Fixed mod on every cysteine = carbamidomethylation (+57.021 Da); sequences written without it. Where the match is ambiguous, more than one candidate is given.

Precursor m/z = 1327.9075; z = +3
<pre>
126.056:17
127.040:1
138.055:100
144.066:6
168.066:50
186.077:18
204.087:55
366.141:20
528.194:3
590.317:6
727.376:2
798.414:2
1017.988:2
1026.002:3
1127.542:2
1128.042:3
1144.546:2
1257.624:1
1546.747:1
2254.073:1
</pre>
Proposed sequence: SSLNQTYICSVAHPASSTK carrying about 1931 Da of N-glycan of unsettled composition (prob. 90%)
Labelled peaks: 138.055 = HexNAc fragment oxonium, 144.066 = HexNAc fragment oxonium, 168.066 = HexNAc-2H2O oxonium, 186.077 = HexNAc-H2O oxonium, 204.087 = HexNAc oxonium, 366.141 = HexHexNAc oxonium, 528.194 = Hex2HexNAc oxonium, 590.317 = y6, 727.376 = y7, 798.414 = y8, 1026.002 = Y0 2+, 1127.542 = Y1 2+, 1128.042 = Y1 2+ isotope, 1144.546 = y11, 1257.624 = y12, 2254.073 = Y1

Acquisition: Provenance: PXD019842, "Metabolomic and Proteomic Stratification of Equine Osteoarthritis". Species of origin: Equus caballus. Experimental condition: material: synovial fluid; extract: native (no depletion). Protein digestion was performed with trypsin. The experiment used Q Exactive as its mass spectrometer.